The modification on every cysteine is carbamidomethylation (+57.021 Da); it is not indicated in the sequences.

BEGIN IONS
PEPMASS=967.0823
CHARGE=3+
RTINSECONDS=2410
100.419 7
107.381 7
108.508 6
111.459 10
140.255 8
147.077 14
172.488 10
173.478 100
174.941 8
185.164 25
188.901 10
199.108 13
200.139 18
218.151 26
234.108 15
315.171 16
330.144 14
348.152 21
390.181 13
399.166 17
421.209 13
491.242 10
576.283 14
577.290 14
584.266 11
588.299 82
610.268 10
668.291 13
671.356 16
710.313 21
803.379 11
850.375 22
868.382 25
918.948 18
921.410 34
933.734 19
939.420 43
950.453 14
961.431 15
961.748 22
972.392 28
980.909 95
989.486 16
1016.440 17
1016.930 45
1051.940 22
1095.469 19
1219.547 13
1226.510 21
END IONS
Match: TPSYGGFSAAPWDNNDDDDASKPSADAK (high)
Modified residues: none
Molecular formula: C123H175N33O49
Monoisotopic mass: 2898.2216 Da
Mass error: +1.2 ppm
Cleavages seen: 10 of 27
Organism: Schizosaccharomyces japonicus
Neutral mass: 2898.225 Da
Order not fixed by the main ion series: T1-P2, S3-F7, P11-D16, D19-K22, S24-D26, A27-K28
Peak assignments:
ion	m/z
y18(2+)	980.909
y6	588.299
b10	939.420
b10-H2O	921.410
y18-NH3(2+)	972.392
y2	218.151
b9	868.382
y20(2+)	1051.940
b9-H2O	850.375
b7	710.313
int PSY	348.152
y21(2+)	1095.469
y2-H2O	200.139
y19(2+)	1016.440
int PWD	399.166
y3-H2O	315.171
y10	989.486
int PSY-H2O	330.144
b2	199.108
y12	1219.547
y5	491.242
y12(2+)	610.268

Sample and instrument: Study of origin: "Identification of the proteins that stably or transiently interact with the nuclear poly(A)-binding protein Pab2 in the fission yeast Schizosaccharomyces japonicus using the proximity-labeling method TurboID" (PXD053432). Derived from Schizosaccharomyces japonicus. Sample details: material: vegetative cells; genotype: Pab2-TurboID fusion; treatment: bait: Pab2-TurboID proximity labeling; extract: streptavidin enrichment of biotinylated proteins. Digestion protease: trypsin. Run on Orbitrap Fusion, fragmented with HCD.